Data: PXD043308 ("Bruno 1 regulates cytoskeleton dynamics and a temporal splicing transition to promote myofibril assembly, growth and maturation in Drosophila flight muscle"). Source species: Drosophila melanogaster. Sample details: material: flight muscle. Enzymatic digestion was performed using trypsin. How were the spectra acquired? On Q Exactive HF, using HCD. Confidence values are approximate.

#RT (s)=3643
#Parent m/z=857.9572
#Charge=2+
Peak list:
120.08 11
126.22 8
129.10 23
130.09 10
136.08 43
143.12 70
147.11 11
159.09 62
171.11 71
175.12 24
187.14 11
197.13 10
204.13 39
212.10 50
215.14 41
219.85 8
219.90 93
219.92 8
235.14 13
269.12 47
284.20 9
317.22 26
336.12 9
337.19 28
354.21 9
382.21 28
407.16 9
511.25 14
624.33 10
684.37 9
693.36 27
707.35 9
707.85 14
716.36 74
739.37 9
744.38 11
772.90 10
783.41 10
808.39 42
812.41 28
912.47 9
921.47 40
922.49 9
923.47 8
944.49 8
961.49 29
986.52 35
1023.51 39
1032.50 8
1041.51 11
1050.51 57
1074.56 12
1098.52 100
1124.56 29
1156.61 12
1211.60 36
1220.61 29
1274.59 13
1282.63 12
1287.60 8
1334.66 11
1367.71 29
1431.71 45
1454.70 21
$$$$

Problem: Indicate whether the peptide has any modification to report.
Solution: Yes; oxidation on M11.

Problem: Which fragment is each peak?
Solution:
| m/z | ion |
|---|---|
| 147.11 | y1 +K |
| 204.13 | y2 +G |
| 317.22 | y3 +L |
| 693.36 | y6 +M[+15.9949]TQ |
| 808.39 | y7 +D |
| 921.47 | y8 +I |
| 1050.51 | y9 +E |
| 1220.61 | y11 +GL |
| 1334.66 | y12 +N |
| 1431.71 | y13 +P |
| 716.36 | y13(2+) |
| 772.90 | y14(2+) +L |
| 171.11 | b2 +AV |
| 284.20 | b3 +L |
| 129.10 | y1-18 |
| 130.09 | y1-17 |
| 986.52 | y9-64 |
| 1032.50 | y9-18 |
| 1367.71 | y13-64 |
| 684.37 | y13-64(2+) |
| 707.35 | y13-18(2+) |
| 707.85 | y13-17(2+) |
| 143.12 | a2 |
| 269.12 | int(PNG) |
| 382.21 | int(LPNG) |
| 511.25 | int(PNGLE) |
| 624.33 | int(PNGLEI) |

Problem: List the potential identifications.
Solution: AVLPNGLEIDM[+15.9949]TQLGK
Confidence: 0.99

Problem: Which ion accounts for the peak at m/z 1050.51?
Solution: m/z 1050.51, ion y9, the last 9 residues (EIDMTQLGK), charge 1+.

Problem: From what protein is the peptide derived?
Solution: Uncharacterized protein, isoform C (Dmel\CG8927, Q9VEY0), residues 344 to 359.

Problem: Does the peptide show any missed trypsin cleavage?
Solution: None were missed.